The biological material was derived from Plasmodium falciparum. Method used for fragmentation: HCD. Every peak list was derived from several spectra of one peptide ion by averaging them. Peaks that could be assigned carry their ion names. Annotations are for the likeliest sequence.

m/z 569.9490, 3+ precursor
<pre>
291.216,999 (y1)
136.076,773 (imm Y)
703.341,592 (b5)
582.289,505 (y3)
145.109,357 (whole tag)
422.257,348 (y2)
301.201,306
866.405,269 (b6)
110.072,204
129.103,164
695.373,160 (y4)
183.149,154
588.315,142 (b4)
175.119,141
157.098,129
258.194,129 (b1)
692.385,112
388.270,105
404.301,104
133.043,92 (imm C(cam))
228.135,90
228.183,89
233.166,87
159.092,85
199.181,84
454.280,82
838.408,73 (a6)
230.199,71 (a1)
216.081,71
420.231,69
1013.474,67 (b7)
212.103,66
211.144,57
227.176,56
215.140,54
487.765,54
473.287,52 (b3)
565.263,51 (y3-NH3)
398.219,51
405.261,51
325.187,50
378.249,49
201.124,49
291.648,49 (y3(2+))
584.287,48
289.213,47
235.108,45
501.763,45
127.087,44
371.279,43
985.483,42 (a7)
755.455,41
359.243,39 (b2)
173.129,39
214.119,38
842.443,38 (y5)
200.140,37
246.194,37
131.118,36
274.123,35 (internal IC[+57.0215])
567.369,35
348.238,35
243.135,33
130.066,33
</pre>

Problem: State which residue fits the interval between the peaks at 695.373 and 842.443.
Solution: A gap of 147.070 fits phenylalanine (F), residue mass 147.068.

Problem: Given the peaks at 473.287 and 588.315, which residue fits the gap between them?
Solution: The gap comes to 115.028. The residue that fits is aspartate (D), residue mass 115.027.

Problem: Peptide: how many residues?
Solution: 11 residues.

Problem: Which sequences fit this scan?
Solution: [+144.1021]-ITNDDYFIC[+57.0215]MK[+144.1021] (firm)

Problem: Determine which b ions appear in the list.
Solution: b1, b2, b3, b4, b5, b6 and b7.